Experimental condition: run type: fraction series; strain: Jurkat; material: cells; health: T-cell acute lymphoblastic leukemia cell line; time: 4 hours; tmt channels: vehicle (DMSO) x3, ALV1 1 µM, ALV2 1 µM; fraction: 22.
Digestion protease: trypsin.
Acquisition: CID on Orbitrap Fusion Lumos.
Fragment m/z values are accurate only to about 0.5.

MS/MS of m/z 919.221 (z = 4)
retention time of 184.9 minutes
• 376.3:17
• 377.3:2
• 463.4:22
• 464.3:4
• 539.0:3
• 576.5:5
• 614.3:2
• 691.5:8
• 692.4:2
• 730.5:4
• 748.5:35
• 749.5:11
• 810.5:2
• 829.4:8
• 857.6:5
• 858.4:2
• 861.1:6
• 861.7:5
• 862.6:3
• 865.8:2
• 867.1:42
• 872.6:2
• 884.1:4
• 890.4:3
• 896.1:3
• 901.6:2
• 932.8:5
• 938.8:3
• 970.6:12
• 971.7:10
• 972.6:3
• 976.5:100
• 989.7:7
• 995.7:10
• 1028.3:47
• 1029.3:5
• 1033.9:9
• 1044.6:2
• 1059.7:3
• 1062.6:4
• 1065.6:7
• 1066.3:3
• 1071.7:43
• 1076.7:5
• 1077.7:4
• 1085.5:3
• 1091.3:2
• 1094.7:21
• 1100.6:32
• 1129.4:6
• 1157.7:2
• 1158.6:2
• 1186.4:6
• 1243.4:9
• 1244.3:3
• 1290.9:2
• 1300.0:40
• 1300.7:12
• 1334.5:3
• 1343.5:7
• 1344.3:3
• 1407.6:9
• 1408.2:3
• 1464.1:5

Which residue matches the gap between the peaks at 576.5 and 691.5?
Gap of 115.0 observed, consistent with residue mass 115.0 for aspartate (D).

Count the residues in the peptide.
It has 29 residues.

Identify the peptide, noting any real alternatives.
[TMT6plex]-AMEQINSC[Carbamidomethyl]TALQHLDLSDNNISQIGDLSK[TMT6plex] (99%)

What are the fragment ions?
y1 at 376.3, y2 at 463.4, y3 at 576.5, y4 at 691.5, y5 at 748.5, y7 at 989.7, y8 at 1076.7, y8^2+ at 539.0, y13^2+ at 810.5, y14^2+ at 867.1, b13^2+ at 857.6, b16^2+ at 1028.3, b17^2+ at 1071.7, b20^2+ at 1243.4, b21^2+ at 1300.0, b23^2+ at 1407.6, y5-H2O at 730.5, y8-NH3 at 1059.7, b17-H2O^2+ at 1062.6, y1 M+1 at 377.3, y2 M+1 at 464.3, y4 M+1 at 692.4, y5 M+1 at 749.5, y8 M+1 at 1077.7

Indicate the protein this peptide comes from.
Centrosomal protein of 97 kDa (CEP97, Q8IW35), residues 116 to 144.

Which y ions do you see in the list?
y1, y2, y3, y4, y5, y7, y8, y13 and y14.

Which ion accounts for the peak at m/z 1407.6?
That's b23^2+ at m/z 1407.6, in other words the first 23 residues (AMEQINSCTALQHLDLSDNNISQ), charge 2+.

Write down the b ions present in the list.
b13, b16, b17, b20, b21 and b23.